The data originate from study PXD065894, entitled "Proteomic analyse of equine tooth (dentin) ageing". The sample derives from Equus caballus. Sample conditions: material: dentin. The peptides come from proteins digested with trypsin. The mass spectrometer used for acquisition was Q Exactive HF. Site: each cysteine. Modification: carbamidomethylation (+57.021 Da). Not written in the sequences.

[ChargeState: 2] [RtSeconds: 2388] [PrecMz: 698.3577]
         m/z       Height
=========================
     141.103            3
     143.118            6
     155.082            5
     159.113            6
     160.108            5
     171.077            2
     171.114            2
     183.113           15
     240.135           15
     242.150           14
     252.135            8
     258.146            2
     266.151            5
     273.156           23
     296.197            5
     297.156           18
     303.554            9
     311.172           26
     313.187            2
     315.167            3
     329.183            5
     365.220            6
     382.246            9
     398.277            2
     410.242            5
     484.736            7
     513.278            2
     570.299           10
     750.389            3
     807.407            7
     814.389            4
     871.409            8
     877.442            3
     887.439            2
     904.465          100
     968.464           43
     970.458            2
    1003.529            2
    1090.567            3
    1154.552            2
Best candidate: AGISVPGPM(ox)GPSGPR
Estimated confidence: leaning
Close rivals: AGISVPGP(ox)MGPSGPR, doubtful
Positional isomers that this scan does not fully resolve.
Measured neutral mass: 1394.701 Da
Fragment ions (best match): internal-GIS-H2O = 240.135 | b3 = 242.150 | internal-PGP = 252.135 | internal-GIS = 258.146 | b4-H2O = 311.172 | b4 = 329.183 | b5-H2O = 410.242 | y10^2 = 484.736 | y5 = 513.278 | y6 = 570.299 | y8-CH4SO = 750.389 | y9-CH4SO = 807.407 | y8 = 814.389 | y9 = 871.409 | y10-CH4SO = 904.465 | y10 = 968.464 | y11-CH4SO = 1003.529 | y12-CH4SO = 1090.567